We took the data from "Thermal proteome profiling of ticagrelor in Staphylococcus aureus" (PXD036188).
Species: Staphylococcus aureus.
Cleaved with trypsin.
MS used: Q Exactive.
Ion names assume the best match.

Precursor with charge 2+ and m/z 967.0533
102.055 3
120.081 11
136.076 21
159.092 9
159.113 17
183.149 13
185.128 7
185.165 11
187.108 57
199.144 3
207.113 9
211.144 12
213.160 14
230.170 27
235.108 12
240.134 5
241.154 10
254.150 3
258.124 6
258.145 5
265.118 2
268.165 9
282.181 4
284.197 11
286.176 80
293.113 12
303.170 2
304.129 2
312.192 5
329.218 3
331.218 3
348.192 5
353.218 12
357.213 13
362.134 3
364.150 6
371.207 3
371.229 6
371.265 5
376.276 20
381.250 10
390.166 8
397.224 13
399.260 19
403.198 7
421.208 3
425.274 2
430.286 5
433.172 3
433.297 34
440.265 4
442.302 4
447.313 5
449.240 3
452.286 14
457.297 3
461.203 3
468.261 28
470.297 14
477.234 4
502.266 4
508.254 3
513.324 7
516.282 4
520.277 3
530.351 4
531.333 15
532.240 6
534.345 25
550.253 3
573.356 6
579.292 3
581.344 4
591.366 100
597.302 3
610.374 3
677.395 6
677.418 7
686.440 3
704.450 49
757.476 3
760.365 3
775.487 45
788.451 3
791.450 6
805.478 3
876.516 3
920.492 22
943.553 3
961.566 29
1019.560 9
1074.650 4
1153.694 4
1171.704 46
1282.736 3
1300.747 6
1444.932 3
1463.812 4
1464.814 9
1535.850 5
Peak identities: y1 = 376.28, y2 = 433.30, y3 = 534.35, y4 = 591.37, y5 = 704.45, y6 = 775.49, y7 = 961.57, y8 = 1074.65, y9 = 1171.70, y10 = 1300.75, y11 = 1463.81, b2 = 187.11, b3 = 286.18, b4 = 399.26, b5 = 470.30, y4-H2O = 573.36, y5-H2O = 686.44, y6-H2O = 757.48, y7-H2O = 943.55, y9-H2O = 1153.69, y10-H2O = 1282.74, b3-H2O = 268.17, b4-H2O = 381.25, b5-H2O = 452.29, a2 = 159.11, a4 = 371.27, a5 = 442.30, PI-CO internal = 183.15, IA internal = 185.13, VI-CO internal = 185.17, VV internal = 199.14, AY-CO internal = 207.11, PI internal = 211.14, VI internal = 213.16, AY internal = 235.11, WA internal = 258.12, YE-CO internal = 265.12, VIA internal = 284.20, YE internal = 293.11, IAY internal = 348.19, AYE internal = 364.15, IWA internal = 371.21, YEP internal = 390.17, PIW internal = 397.22, AYEP internal = 461.20, PIWA internal = 468.26, IAYE internal = 477.23, PIWAI internal = 581.34, Imm-E = 102.06, Imm-Y = 136.08, Imm-W = 159.09, tag ion = 230.17
Possible identities:
1. SVVIAYEPIWAIGTGK[TMT6plex] (0.99)
Mods: a TMT 6/10/11-plex tag on K16
Calculated monoisotopic mass: 1932.0923 Da
Mass error: -0.2 ppm
Matched intensity: 77%
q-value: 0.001
Stretches of unproven order: S1-V2